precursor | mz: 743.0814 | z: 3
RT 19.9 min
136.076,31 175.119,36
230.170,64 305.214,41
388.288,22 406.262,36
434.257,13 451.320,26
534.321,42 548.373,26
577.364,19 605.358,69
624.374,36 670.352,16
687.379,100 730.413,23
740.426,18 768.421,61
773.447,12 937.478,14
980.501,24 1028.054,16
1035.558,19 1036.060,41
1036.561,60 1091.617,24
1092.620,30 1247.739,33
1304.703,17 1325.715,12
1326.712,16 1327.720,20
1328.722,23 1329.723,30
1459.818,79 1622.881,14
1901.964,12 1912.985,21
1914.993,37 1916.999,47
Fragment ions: [(175.119, "y1 +R"), (687.379, "y7"), (1247.739, "y9 +QK[+304.2071]"), (624.374, "y9^2"), (1459.818, "y11 +PD"), (730.413, "y11^2"), (1622.881, "y12 +Y"), (406.262, "b1 +[+304.2071]-T"), (534.321, "b2 +Q"), (605.358, "b3 +A"), (768.421, "b4 +Y"), (980.501, "b6 +PD"), (670.352, "y7-17"), (577.364, "a3"), (740.426, "a4"), (773.447, "PDQK[+304.2071] internal"), (136.076, "immonium Y"), (305.214, "cleaved tag")]
Proposed peptide: [+304.2071]-TQAYPDQK[+304.2071]PGTSGLR
Confidence: firm, 99%
Mods: a TMTpro tag on the N-terminus and a TMTpro tag on K8
Formula: C85[13C]14H161N23[15N]4O30
Calculated monoisotopic mass: 2226.2254 Da
Intensity explained: 54%
Cleavages seen: 7 of 14
From protein: Phosphoglucomutase-1 (Pgm1, Q9D0F9)
Residues: 9-23
Organism: Mus musculus
Residues the ladder does not order: P5-D6, Q7-K8, P9-L14

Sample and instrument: The sample derives from Mus musculus. Recorded for this sample: strain: C57BL/6J; material: embryonic heart ventricle; time: embryonic day 15.5; multiplexed genotypes: wild type and homozygous Actn2 p.Met228Thr (6 each). enzyme=trypsin. These spectra were measured on Q Exactive HF.